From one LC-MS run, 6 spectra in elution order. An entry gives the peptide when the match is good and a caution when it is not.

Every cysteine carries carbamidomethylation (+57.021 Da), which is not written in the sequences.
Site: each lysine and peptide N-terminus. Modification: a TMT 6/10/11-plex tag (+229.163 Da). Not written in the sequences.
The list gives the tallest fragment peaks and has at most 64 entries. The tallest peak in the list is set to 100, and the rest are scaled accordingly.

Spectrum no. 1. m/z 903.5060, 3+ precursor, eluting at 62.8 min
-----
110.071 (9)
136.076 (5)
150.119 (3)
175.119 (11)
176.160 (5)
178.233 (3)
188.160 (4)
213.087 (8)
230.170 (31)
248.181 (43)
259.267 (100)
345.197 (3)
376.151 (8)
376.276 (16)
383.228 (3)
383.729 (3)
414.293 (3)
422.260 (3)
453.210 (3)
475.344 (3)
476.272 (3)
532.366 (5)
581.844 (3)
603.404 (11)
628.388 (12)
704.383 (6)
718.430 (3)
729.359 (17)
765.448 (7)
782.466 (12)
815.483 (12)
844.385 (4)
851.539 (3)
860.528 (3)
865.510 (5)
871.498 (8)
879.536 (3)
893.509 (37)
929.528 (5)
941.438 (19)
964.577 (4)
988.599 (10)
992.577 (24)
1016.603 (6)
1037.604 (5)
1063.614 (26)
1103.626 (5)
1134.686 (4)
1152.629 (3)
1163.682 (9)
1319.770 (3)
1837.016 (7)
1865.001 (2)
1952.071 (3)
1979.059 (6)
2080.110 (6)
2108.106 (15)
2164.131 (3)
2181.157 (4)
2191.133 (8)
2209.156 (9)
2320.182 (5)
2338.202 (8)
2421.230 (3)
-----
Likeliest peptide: ALVDHQVAVVGM(ox)AAAVNPDAGVK via the M+2 peak
Confidence: secure
Lower-ranked matches: none found
Formula: C113[13C]8H202N30[15N]2O35S
Species: Bacillus subtilis
Ion assignments: 893.509 -> b6+, 230.170 -> intact tag, 1063.614 -> b8+, 992.577 -> b7+, 376.276 -> y1+, 628.388 -> b4+, 815.483 -> y6+, 603.404 -> y4+, 110.071 -> immonium H, 765.448 -> b5+, 865.510 -> a6+, 532.366 -> y3+, 929.528 -> y7+, 964.577 -> a7+, 414.293 -> b2+, 383.729 -> b5++ isotope, 581.844 -> b9++, 475.344 -> y2+, 383.228 -> b5++, 718.430 -> y5+

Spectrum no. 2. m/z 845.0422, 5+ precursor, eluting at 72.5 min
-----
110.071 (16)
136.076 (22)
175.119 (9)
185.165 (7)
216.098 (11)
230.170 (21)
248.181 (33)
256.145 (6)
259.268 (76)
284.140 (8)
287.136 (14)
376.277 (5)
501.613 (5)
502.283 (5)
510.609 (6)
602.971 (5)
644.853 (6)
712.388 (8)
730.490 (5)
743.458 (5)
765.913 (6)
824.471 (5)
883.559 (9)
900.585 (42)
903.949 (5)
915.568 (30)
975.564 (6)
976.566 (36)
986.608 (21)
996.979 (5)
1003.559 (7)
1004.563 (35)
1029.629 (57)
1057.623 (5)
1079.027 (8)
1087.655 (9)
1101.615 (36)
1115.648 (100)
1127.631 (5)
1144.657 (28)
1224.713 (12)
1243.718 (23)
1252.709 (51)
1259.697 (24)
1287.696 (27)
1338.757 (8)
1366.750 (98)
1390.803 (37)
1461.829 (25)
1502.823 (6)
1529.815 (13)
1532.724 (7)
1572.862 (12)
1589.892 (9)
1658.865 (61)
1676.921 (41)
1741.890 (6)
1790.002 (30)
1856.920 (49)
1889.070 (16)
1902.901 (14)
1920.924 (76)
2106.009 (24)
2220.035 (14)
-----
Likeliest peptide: SAIAN(deam)AEHN(deam)YEMDANKLVISQAFVDEGPTLKR
Confidence: outside chance
Lower-ranked matches: SAIAN(deam)AEHNYEMDAN(deam)KLVISQAFVDEGPTLKR (outside chance); SAIANAEHN(deam)YEMDAN(deam)KLVISQAFVDEGPTLKR (outside chance); SAIAN(deam)AEHNYEMDANKLVISQAFVDEGPTLKR via the M+1 peak (outside chance)
Ion assignments for the leading candidate: 1658.865 -> y25-H2O++, 1029.629 -> y7+, 900.585 -> y6+, 1676.921 -> y13+, 1390.803 -> y10+, 1790.002 -> y14+, 1144.657 -> y8+, 1461.829 -> y11+, 1243.718 -> y9+, 136.076 -> immonium Y, 230.170 -> intact tag, 110.071 -> immonium H, 1889.070 -> y15+, 287.136 -> internal SQA, 1572.862 -> y12-NH3+, 175.119 -> y1+, 1589.892 -> y12+, 883.559 -> y6-NH3+, 1127.631 -> y8-NH3+

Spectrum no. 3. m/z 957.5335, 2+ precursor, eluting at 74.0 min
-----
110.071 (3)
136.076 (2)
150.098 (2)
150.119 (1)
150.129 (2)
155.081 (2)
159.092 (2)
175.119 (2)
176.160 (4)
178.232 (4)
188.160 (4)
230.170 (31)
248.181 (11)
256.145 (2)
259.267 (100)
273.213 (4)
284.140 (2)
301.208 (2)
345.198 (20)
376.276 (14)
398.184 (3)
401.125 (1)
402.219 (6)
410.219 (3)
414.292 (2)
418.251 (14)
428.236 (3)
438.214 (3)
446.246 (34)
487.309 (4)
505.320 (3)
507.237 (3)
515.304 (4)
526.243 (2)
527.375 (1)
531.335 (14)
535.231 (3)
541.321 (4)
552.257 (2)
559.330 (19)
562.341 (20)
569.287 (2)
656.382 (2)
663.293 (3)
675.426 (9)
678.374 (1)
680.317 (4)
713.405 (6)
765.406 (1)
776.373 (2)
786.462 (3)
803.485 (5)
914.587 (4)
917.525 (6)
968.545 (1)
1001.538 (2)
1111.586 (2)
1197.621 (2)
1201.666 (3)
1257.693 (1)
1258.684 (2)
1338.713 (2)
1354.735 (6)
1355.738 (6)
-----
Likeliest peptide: DTLPGPWNQIGEK via the M+1 peak
Confidence: secure
Lower-ranked matches: none found
Formula: C81[13C]8H139N19[15N]2O25
Species: Bacillus subtilis
Ion assignments: 446.246 -> b2+, 230.170 -> intact tag, 562.341 -> y3+, 345.198 -> b1+, 559.330 -> b3+, 418.251 -> a2+, 531.335 -> a3+, 376.276 -> y1+, 675.426 -> y4+, 713.405 -> b5+, 1355.738 -> y10+ isotope, 1354.735 -> y10+, 917.525 -> y6+, 803.485 -> y5+, 680.317 -> internal PGPWNQ, 541.321 -> b3-H2O+, 487.309 -> y2-H2O+, 786.462 -> y5-NH3+, 428.236 -> b2-H2O+, 438.214 -> internal PGPW, 505.320 -> y2+, 398.184 -> internal PWN, 256.145 -> internal PW-CO, 552.257 -> internal PGPWN, 526.243 -> internal PWNQ, 656.382 -> b4+, 284.140 -> internal PW, 155.081 -> internal PG, 159.092 -> immonium W, 1257.693 -> y9+

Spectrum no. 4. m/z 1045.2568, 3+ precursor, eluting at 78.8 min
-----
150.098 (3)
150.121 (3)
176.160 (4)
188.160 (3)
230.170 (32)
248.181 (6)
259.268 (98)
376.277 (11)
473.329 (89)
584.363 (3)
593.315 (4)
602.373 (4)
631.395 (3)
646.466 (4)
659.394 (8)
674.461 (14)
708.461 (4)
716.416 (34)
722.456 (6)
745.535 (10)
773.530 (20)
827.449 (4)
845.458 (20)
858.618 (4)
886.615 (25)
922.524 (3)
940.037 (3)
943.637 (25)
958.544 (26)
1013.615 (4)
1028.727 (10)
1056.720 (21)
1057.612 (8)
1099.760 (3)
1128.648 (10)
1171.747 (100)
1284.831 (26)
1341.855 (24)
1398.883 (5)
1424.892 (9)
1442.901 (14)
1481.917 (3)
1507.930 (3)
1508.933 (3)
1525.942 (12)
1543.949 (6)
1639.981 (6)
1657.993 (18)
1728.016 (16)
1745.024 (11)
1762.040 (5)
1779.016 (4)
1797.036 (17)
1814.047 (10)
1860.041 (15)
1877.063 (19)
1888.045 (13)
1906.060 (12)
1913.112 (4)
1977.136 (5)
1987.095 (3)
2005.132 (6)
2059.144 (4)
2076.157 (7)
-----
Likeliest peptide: SKVIGIDLGTTNSCVAVLEGGEPK via the M+2 peak
Confidence: secure
Lower-ranked matches: none found
Formula: C128[13C]12H238N31[15N]3O43S
Species: Bacillus subtilis
Ion assignments: 1171.747 -> b7+, 473.329 -> y2+, 716.416 -> y5+, 230.170 -> intact tag, 1284.831 -> b8+, 958.544 -> y7+, 886.615 -> b4+, 943.637 -> b5+, 1341.855 -> b9+, 1056.720 -> b6+, 845.458 -> y6+, 773.530 -> b3+, 1657.993 -> b12+, 674.461 -> b2+, 1442.901 -> b10+, 1888.045 -> b14-NH3+, 1525.942 -> b11-H2O+, 1745.024 -> b13+, 376.277 -> y1+, 745.535 -> a3+, 1028.727 -> a6+, 1128.648 -> y9+, 1424.892 -> b10-H2O+, 659.394 -> y4+, 1057.612 -> y8+, 1543.949 -> b11+, 1639.981 -> b12-H2O+, 858.618 -> a4+, 827.449 -> y6-H2O+, 602.373 -> y3+, 646.466 -> a2+, 584.363 -> y3-H2O+, 1987.095 -> b15-NH3+

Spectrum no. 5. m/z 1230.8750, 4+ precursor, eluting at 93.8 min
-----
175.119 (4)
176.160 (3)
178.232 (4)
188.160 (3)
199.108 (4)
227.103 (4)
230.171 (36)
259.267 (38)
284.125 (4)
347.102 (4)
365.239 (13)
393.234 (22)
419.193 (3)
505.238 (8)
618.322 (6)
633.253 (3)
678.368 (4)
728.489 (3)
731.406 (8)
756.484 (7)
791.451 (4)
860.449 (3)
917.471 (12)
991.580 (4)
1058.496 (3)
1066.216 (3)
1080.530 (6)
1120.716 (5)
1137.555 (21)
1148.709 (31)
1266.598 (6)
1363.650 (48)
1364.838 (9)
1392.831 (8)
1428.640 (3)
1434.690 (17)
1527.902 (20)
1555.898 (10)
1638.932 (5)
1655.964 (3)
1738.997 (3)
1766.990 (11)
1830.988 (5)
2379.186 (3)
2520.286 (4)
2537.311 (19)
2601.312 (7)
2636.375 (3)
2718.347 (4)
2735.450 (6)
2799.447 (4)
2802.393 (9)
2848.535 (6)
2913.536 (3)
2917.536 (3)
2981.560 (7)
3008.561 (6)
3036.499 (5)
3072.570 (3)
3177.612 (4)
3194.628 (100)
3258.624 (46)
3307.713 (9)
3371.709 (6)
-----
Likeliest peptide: YPTSLKPFYM(ox)QPASDREDVVLCADLIAPEGYGEIIGGSER via the M+2 peak
Confidence: secure
Lower-ranked matches: none found
Formula: C213[13C]8H343N51[15N]2O69S2
Species: Bacillus subtilis
Ion assignments: 3194.628 -> b24-CH4SO+, 1363.650 -> y13+, 3258.624 -> b24+, 230.171 -> intact tag, 1148.709 -> b6+, 393.234 -> b1+, 1137.555 -> y11+, 1527.902 -> a9+, 2537.311 -> b18-CH4SO+, 1434.690 -> y14+, 365.239 -> a1+, 917.471 -> y9+, 1766.990 -> b11-CH4SO+, 1555.898 -> b9+, 3307.713 -> b25-CH4SO+, 1364.838 -> a8+, 1392.831 -> b8+, 505.238 -> y5+, 731.406 -> y7+, 756.484 -> internal PTSLK, 2601.312 -> b18+, 1266.598 -> y12+, 618.322 -> y6+, 2848.535 -> b21-CH4SO+, 3371.709 -> b25+, 1080.530 -> y10+, 3008.561 -> b22-CH4SO+, 2735.450 -> b20-CH4SO+, 1120.716 -> a6+, 1638.932 -> b10-CH4SO+, 1830.988 -> b11+, 199.108 -> internal PT, 284.125 -> internal PEG, 2718.347 -> y25+, 175.119 -> y1+, 2799.447 -> b20+, 678.368 -> b4+, 347.102 -> internal CAD, 227.103 -> internal PE, 791.451 -> b5+, 633.253 -> internal PEGYGE, 3072.570 -> b22+, 2636.375 -> b19-CH4SO+, 860.449 -> y8+

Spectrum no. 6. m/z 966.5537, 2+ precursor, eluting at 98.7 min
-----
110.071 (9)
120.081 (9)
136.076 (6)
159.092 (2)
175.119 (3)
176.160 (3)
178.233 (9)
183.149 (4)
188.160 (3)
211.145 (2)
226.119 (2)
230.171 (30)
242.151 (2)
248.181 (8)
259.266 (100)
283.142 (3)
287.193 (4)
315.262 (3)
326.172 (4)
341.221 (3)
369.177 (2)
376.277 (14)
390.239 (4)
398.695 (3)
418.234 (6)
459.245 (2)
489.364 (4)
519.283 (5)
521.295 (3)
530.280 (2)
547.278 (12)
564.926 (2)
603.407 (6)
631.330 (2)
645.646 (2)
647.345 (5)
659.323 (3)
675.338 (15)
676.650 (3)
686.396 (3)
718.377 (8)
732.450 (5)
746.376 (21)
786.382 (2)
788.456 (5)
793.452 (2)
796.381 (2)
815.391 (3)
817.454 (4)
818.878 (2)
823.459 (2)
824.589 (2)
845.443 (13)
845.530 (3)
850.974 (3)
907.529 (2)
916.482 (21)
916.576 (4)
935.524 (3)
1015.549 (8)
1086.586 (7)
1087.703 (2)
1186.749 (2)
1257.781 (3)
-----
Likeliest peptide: GMEQAVAVAIENLK via the M+1 peak
Confidence: secure
Lower-ranked matches: none found
Formula: C79[13C]8H149N19[15N]2O25S
Ion assignments: 230.171 -> intact tag, 746.376 -> b5+, 916.482 -> b7+, 675.338 -> b4+, 376.277 -> y1+, 845.443 -> b6+, 547.278 -> b3+, 1015.549 -> b8+, 718.377 -> a5+, 1086.586 -> b9+, 603.407 -> y3+, 418.234 -> b2+, 519.283 -> a3+, 732.450 -> y4+, 647.345 -> a4+, 489.364 -> y2+, 287.193 -> b1+, 916.576 -> y6+, 390.239 -> a2+, 817.454 -> a6+, 845.530 -> y5+, 341.221 -> internal AVAV, 242.151 -> internal AVA

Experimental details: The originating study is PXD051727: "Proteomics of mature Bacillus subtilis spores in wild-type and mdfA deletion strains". The analysed material came from Bacillus subtilis PY79. Conditions of this sample: strain: PY79; material: mature spores; extract: high pH reversed-phase peptide fraction; fraction: 5. Enzyme used for proteolysis: trypsin. The instrument in this experiment was Orbitrap Fusion.